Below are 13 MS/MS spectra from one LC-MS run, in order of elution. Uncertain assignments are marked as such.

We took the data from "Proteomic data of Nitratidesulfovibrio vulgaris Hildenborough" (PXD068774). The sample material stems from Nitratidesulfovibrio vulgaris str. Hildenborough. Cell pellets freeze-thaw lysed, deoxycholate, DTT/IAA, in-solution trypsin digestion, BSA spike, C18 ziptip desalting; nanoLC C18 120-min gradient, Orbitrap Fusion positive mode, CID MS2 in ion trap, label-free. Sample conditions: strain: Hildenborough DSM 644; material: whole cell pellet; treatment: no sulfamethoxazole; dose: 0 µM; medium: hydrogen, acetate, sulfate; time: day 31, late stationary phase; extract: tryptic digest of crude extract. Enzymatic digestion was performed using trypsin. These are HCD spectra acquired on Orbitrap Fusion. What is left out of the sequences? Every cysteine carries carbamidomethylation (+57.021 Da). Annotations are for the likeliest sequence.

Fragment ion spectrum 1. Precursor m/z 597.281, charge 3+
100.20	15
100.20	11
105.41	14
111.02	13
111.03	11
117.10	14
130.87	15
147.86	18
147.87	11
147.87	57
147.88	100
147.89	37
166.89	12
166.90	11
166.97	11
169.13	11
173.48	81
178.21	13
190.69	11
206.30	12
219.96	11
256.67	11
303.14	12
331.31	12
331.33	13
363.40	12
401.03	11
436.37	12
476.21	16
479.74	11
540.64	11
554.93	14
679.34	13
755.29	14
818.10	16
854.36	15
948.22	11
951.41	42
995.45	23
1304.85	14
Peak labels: y7 = 755.29 | y8 = 854.36 | y9 = 951.41 | y9++ = 476.21 | b7-H2O = 679.34
Sequence: QVAATPEAAPVSDM[+15.9949]GDSK, weak, 60%; something else, weak, 40%

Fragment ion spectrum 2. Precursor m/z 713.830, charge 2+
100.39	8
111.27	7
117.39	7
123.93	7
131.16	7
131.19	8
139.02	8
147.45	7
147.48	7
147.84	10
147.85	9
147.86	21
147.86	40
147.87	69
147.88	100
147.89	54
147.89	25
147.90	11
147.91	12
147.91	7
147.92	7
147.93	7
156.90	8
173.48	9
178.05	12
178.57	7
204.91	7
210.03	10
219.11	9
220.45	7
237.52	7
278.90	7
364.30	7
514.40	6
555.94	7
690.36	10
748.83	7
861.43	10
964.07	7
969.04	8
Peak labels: y9 = 861.43 | b2 = 219.11
Sequence: FAAEM[+15.9949]GGSLDDLGK, weak, 60%; something else, weak, 40%

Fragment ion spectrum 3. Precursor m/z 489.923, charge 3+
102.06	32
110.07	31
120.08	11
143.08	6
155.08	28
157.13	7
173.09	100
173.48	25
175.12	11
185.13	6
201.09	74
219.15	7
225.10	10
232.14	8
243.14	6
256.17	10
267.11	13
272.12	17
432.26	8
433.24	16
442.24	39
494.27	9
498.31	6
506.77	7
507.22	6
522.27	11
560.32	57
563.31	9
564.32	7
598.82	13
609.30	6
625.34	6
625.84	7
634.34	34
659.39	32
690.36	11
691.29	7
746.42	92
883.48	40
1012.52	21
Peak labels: y1 = 175.12 | y2 = 232.14 | y4 = 432.26 | y6 = 560.32 | y7 = 659.39 | y8 = 746.42 | y9 = 883.48 | y9++ = 442.24 | y10 = 1012.52 | y10++ = 506.77 | y11++ = 563.31 | y12++ = 598.82 | y13++ = 634.34 | b2 = 201.09 | b3 = 272.12 | y9-H2O++ = 433.24 | y13-H2O++ = 625.34 | a2 = 173.09 | int(AA) = 143.08 | int(AL-CO) = 157.13 | int(AL) = 185.13 | int(HS) = 225.10 | int(LE) = 243.14 | int(AAL) = 256.17 | int(EH) = 267.11 | E immonium = 102.06 | H immonium = 110.07 | y13-H2O++ isotope = 625.84
Sequence: AEAALEHSVAGSIGR, very strong, 99%
PTMs: none | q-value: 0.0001 | Protein match: Ferrous iron transport protein B (feoB, Q728N2)

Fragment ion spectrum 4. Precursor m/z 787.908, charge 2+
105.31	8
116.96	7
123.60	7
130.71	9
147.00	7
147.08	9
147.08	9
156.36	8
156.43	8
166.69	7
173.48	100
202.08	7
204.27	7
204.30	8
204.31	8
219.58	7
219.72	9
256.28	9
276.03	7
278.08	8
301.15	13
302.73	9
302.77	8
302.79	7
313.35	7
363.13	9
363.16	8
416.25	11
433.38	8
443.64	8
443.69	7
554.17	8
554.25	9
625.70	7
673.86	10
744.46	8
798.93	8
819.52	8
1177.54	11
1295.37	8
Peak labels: y4 = 416.25 | y7 = 744.46 | y13++ = 673.86
Sequence: EVGGEMDLSKLPATK, weak, 60%; something else, weak, 40%

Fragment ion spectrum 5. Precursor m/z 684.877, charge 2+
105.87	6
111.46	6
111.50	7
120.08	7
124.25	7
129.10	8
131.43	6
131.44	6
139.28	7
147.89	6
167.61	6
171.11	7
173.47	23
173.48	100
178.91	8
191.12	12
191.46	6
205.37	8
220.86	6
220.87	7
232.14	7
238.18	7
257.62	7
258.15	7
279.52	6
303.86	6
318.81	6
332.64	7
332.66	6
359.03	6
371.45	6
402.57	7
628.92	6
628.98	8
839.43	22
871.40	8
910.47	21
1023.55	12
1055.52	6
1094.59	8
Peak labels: b7 = 839.43 | b8 = 910.47 | b9 = 1023.55 | b10 = 1094.59 | y1-H2O = 129.10 | y2-NH3 = 258.15
Sequence: RLPEIDDALAQK, strong, 90%
PTMs: none | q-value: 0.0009 | Protein match: Trigger factor (tig, Q72CE9)

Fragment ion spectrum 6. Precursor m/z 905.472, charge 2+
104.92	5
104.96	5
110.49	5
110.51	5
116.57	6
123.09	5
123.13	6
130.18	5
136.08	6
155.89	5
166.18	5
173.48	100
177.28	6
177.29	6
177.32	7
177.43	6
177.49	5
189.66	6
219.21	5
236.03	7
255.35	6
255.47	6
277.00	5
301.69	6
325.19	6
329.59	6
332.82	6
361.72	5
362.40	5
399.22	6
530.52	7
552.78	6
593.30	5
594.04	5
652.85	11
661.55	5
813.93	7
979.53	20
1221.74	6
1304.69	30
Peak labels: y8 = 979.53 | y11 = 1304.69 | y11++ = 652.85 | b4-H2O = 325.19 | Y immonium = 136.08
Sequence: IASAYPLDPEHQLEVK, weak, 60%; something else, weak, 40%

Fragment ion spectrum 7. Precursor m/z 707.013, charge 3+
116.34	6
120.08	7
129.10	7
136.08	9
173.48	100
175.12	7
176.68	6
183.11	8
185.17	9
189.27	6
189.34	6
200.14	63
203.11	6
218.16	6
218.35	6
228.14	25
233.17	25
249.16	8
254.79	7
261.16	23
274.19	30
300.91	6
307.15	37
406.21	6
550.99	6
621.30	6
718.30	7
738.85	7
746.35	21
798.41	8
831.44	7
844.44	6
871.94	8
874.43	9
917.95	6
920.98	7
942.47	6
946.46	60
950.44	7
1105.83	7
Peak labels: y2 = 307.15 | y3 = 406.21 | y7 = 746.35 | y9 = 950.44 | y14++ = 738.85 | y17++ = 874.43 | y18++ = 917.95 | y19++ = 946.46 | b2 = 228.14 | y1-H2O = 129.10 | a2 = 200.14 | F immonium = 120.08
Sequence: NLGSSAITRPGDGFPGADVCK, strong, 90%
PTMs: only the fixed ones | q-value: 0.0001 | Protein match: DUF169 domain-containing protein (DVU_0186, Q72FM7)

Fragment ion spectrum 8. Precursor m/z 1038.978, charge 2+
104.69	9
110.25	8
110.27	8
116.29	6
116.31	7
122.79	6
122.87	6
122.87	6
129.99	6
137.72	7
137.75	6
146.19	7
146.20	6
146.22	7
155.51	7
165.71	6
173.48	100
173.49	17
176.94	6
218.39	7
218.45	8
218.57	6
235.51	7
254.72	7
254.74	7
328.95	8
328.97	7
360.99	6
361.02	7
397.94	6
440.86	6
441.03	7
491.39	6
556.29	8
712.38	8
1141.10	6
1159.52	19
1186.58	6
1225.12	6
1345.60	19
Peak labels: y6 = 556.29 | y8 = 712.38 | y12 = 1159.52 | y13 = 1345.60
Sequence: MTTVEGLWTCADGVGASGHK, weak, 60%; something else, weak, 40%

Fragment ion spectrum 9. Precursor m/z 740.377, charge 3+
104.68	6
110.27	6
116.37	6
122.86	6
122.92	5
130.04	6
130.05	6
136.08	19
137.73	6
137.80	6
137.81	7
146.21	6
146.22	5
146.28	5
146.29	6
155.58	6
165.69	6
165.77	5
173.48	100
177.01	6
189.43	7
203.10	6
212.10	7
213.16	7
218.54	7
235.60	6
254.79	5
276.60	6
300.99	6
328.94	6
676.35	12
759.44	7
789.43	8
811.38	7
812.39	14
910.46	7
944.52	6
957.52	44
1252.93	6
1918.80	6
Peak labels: y6 = 676.35 | y7 = 789.43 | y9 = 957.52 | b2 = 213.16 | Y immonium = 136.08
Sequence: VIILACENDAYPALDMAALR, weak, 60%; something else, weak, 40%

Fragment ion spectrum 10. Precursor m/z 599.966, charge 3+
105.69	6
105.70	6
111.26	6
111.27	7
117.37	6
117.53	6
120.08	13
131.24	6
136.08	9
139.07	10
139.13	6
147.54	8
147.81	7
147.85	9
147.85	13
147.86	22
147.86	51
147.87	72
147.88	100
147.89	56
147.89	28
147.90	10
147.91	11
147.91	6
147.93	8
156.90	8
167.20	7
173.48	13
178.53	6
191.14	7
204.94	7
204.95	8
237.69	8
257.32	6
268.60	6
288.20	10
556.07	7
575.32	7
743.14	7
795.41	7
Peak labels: y2 = 288.20 | y5 = 575.32 | y7 = 795.41 | F immonium = 120.08 | Y immonium = 136.08
Sequence: AQVPLSEMFGYATDLR, weak, 60%; something else, weak, 40%

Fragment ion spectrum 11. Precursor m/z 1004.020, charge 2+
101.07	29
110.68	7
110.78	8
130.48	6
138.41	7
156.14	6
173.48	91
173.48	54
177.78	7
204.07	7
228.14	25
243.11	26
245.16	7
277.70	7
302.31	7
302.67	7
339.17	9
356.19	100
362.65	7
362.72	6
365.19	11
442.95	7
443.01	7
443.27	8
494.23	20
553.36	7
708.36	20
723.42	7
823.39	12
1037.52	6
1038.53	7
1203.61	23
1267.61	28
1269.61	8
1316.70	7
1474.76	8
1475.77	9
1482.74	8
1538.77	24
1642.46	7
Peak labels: y3 = 365.19 | y4 = 494.23 | y6 = 708.36 | y7 = 823.39 | y9 = 1037.52 | y11 = 1267.61 | y14 = 1538.77 | b2 = 228.14 | b3 = 356.19 | y11-CH4SO = 1203.61 | y12-CH4SO = 1316.70 | y14-CH4SO = 1474.76 | b3-NH3 = 339.17 | int(NQ) = 243.11 | Q immonium = 101.07 | y14-CH4SO isotope = 1475.77
Sequence: LNQIGTLTETLDTIEM[+15.9949]AK, very strong, 99%
PTMs: oxidation on M16 | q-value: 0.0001 | Protein match: Enolase (eno, Q72F92)

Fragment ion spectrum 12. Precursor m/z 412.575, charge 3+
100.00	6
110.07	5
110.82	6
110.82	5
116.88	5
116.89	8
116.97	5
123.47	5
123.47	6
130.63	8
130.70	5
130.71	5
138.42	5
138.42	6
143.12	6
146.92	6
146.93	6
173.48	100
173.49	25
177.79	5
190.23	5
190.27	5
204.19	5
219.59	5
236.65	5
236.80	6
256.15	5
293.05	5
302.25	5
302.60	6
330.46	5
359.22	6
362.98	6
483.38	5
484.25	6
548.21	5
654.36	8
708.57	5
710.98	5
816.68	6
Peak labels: y4 = 484.25 | y6 = 654.36 | H immonium = 110.07
Sequence: QAIVGLGLEAHK, weak, 60%; something else, weak, 40%

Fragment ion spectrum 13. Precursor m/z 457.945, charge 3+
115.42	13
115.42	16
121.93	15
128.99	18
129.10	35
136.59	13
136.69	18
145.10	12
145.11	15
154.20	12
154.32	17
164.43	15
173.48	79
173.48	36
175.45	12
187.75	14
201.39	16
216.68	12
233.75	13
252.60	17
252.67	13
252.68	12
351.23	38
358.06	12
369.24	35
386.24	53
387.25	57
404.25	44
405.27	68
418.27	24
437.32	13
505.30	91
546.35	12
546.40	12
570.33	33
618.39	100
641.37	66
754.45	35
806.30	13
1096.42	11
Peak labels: y4 = 418.27 | y5 = 505.30 | y6 = 618.39 | b6 = 570.33 | b7 = 641.37 | b8 = 754.45 | y1-H2O = 129.10
Sequence: VKGDLGALLSATVK, strong, 90%
PTMs: none | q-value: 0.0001 | Protein match: Uncharacterized protein (DVU_0133, Q72FT0)